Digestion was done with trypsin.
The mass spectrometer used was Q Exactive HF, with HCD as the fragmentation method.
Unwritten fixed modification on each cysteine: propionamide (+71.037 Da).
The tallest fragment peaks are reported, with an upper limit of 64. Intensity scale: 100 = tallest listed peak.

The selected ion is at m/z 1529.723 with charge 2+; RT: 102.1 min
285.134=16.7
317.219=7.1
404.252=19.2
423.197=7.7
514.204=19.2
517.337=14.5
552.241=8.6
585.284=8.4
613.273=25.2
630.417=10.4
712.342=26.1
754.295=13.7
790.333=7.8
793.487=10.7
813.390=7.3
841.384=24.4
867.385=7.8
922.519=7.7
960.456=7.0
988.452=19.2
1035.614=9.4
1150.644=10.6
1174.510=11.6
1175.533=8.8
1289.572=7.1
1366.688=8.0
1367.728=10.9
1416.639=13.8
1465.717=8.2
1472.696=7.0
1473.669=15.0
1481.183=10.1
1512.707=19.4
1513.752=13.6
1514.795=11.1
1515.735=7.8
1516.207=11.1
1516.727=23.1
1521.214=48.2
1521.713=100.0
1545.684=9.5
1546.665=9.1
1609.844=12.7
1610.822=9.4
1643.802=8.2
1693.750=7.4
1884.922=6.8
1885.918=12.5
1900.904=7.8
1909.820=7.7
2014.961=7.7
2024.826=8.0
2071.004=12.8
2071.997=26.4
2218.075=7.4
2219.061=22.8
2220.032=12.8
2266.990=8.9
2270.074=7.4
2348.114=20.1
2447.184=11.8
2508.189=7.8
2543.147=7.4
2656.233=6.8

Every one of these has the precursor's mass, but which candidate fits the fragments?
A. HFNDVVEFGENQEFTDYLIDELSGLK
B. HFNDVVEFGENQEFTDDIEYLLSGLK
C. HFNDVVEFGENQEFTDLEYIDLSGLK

B
Matched b and y ions stand at 18 for A, 22 for B and 18 for C.

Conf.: 99%
Interpreted peaks: 285.13 -> b2, 317.22 -> y3, 404.25 -> y4, 514.20 -> b4, 517.34 -> y5, 613.27 -> b5, 630.42 -> y6, 712.34 -> b6, 793.49 -> y7, 813.39 -> y14-NH3++, 841.38 -> b7, 922.52 -> y8, 960.46 -> a8, 988.45 -> b8, 1035.61 -> y9, 1150.64 -> y10, 1174.51 -> b10, 1366.69 -> y12, 1416.64 -> b12, 1513.75 -> y13, 1521.21 -> p-NH3++, 1521.71 -> p-NH3++ M+1, 1545.68 -> b13, 1884.92 -> y16, 1885.92 -> y16 M+1, 2071.00 -> y18, 2072.00 -> y18 M+1, 2218.08 -> y19